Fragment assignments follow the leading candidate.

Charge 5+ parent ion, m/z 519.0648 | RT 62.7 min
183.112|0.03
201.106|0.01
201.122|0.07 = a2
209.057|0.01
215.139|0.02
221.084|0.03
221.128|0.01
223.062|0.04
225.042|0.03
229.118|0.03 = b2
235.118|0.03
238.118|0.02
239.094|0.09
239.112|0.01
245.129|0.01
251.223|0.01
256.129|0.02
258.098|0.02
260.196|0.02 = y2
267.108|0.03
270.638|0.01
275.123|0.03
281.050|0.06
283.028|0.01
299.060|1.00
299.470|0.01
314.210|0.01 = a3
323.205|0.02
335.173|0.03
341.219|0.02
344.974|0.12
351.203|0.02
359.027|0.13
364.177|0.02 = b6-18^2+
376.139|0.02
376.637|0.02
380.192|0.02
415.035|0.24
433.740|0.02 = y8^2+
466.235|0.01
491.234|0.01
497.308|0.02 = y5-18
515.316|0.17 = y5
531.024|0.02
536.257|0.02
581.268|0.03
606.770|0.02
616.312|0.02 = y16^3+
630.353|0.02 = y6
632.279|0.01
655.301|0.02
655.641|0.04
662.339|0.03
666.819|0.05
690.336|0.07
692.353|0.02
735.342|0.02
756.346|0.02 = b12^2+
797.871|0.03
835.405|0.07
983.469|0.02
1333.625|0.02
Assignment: LDLEHHPDRPDWLTHVDPGTIK (confidence 90%)
Mods: none
Calculated mass: 2590.2928 Da
Explained intensity: 13%
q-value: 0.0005
Protein match: UPF0114 protein NITMOv2_0509 (NITMOv2_0509, A0A0K2G7P5)
Position in protein: 108-129
Organism: Nitrospira moscoviensis

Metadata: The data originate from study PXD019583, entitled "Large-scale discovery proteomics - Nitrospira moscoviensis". The origin of the sample is Nitrospira moscoviensis. Experimental condition: run type: fraction series; strain: M-1; genome: NZ_CP011801.1; material: cells; medium: NOB mineral salts medium with nitrite; setting: membrane bioreactor, steady state; extract: soluble protein fraction, high pH reversed-phase fractionated; fraction: high pH fraction 8. Proteins were cut into peptides with trypsin. Instrument for these spectra: Q Exactive.